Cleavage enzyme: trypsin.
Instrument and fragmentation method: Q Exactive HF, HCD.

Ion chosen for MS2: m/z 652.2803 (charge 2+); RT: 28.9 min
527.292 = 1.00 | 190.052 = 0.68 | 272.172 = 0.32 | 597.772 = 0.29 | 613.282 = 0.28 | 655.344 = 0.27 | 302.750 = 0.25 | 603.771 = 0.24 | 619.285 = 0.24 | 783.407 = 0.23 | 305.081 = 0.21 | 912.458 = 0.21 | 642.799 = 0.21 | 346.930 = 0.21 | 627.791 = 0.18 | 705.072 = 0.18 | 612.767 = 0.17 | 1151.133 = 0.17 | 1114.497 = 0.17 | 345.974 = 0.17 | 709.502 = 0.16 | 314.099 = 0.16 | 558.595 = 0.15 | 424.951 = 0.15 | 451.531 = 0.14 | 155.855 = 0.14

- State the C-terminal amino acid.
  Arginine, written R.

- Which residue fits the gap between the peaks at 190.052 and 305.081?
  The residue mass of aspartate (D) is 115.027, which matches the gap of 115.029.

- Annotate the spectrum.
  y2 (272.172) | y5 (527.292) | y6 (655.344) | y7 (783.407) | y8 (912.458) | y10 (1114.497) | b1 (190.052) | b2 (305.081)

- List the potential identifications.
  [Acetyl]-M[Oxidation]DSEQQPASPR, 0.99

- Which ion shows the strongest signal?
  Peak m/z 527.292 -> y5: the last 5 residues (PASPR), charge 1+.

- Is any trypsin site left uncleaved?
  No site was missed.